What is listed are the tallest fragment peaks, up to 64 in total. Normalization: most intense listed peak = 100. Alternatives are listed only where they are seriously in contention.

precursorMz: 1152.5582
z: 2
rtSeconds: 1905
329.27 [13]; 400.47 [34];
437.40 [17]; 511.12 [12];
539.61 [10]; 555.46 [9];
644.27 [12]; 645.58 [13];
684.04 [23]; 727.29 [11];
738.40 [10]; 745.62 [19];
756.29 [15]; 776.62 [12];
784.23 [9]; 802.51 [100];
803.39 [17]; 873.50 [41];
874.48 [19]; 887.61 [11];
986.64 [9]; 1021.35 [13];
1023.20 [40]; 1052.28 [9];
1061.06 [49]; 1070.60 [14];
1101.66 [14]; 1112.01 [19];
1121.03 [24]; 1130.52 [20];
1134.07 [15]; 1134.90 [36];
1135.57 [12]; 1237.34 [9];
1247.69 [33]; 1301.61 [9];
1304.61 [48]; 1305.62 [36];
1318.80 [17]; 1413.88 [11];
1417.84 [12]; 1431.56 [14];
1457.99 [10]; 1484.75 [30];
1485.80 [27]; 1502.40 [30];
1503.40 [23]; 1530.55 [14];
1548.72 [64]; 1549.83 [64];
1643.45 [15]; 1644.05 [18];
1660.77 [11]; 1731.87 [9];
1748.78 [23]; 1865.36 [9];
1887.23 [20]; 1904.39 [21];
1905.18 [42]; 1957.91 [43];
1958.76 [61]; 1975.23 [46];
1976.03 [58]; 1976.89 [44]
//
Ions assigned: 329.27 [y3]; 400.47 [y4]; 644.27 [y6]; 745.62 [y7]; 802.51 [y8]; 873.50 [y9]; 986.64 [y10]; 1247.69 [y12]; 1304.61 [y13]; 1417.84 [y14]; 1548.72 [y15]; 1748.78 [y17]; 756.29 [b9]; 887.61 [b10]; 1318.80 [b14]; 1431.56 [b15]; 1660.77 [b18]; 1905.18 [b20]; 727.29 [y7-18]; 1731.87 [y17-17]; 1023.20 [y21-18^2]; 738.40 [b9-18]; 1301.61 [b14-17]; 1413.88 [b15-18]; 1484.75 [b16-18]; 1957.91 [b21-18]; 803.39 [y8 13C]; 874.48 [y9 13C]; 1305.62 [y13 13C]; 1549.83 [y15 13C]; 1958.76 [b21-18 13C]
Likeliest peptide: AIGAGADTVMLGNM[Oxidation]LAGTDEAPGR [0.99]
Modifications: oxidation on M14 | Calculated monoisotopic mass: 2303.0886 Da | Bond coverage: 12 of 23 | From protein: Inosine-5'-monophosphate dehydrogenase (Tb05.1P6.110, Q57ZS7) | Protein positions: 363-386 | Taxon: Trypanosoma brucei

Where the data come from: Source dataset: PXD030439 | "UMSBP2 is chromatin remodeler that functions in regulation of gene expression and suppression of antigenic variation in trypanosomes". The biological material was derived from Trypanosoma brucei. Recorded for this sample: material: cell lysate; treatment: affinity pull-down with TbUMSBP2 bait; extract: high-salt eluate, SDS-PAGE gel band, tryptic digest. The proteins underwent trypsin digestion. Instrument: LTQ Orbitrap (fragmentation by CID). Fragment tolerance: 0.5 m/z.